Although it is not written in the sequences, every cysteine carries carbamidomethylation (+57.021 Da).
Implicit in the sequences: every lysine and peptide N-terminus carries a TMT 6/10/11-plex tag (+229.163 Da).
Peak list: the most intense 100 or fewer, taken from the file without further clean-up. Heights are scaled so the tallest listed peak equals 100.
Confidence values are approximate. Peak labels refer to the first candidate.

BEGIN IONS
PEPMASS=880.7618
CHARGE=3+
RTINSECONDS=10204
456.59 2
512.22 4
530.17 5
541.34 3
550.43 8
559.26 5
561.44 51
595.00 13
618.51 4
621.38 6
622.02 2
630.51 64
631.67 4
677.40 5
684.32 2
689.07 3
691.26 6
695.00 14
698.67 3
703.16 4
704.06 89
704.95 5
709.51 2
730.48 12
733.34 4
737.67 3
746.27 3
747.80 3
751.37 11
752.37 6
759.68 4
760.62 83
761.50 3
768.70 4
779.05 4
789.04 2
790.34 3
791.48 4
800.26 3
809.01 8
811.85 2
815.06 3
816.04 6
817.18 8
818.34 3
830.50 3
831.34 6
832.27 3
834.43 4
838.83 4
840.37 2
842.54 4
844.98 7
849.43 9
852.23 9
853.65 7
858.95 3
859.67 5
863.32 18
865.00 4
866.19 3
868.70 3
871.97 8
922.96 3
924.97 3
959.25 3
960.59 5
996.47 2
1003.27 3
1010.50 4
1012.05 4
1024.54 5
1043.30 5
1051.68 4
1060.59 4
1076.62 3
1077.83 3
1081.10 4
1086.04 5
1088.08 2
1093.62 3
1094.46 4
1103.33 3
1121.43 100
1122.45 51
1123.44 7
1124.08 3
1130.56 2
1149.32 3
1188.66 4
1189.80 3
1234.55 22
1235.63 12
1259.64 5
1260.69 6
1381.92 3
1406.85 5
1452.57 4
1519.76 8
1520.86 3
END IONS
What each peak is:
| m/z | ion |
|---|---|
| 852.23 | y7 |
| 1121.43 | y10 +PGD |
| 561.44 | y10 2+ |
| 1234.55 | y11 +L |
| 1452.57 | y13 +AF |
| 730.48 | b6 |
| 831.34 | b7 +T |
| 1060.59 | b9 +QT |
| 1188.66 | b11 +GA |
| 595.00 | b11 2+ |
| 1259.64 | b12 +A |
| 630.51 | b12 2+ |
| 1406.85 | b13 +F |
| 704.06 | b13 2+ |
| 1519.76 | b14 +L |
| 760.62 | b14 2+ |
| 695.00 | b13-H2O 2+ |
| 751.37 | b14-H2O 2+ |
| 832.27 | b7 isotope |
| 1122.45 | y10 isotope |
| 1189.80 | b11 isotope |
| 1235.63 | y11 isotope |
| 1520.86 | b14 isotope |
Candidate: TGSAALTQTGAAFLPGDSCSDDLR (0.90)
Calculated mass: 2639.2700 Da
Share of listed intensity explained: 64%
Cleavages seen: 8 of 23
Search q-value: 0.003
Taxon: Rattus norvegicus
Neutral mass: 2639.264 Da
Stretches of unproven order: T1-L6, Q8-T9, G10-A11, P15-D17, S18-R24

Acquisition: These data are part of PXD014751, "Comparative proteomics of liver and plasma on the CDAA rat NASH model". Sample source (organism): Rattus norvegicus. Conditions of this sample: strain: Han Wistar (RjHan:WI); time: 12 weeks on diet; diet: CDAA and CSAA animals mixed in one TMT plex. The protein sample was treated with trypsin for digestion. Spectra were recorded on Orbitrap Fusion Lumos using CID fragmentation. Fragment masses are of low resolution, good to about 0.5 m/z.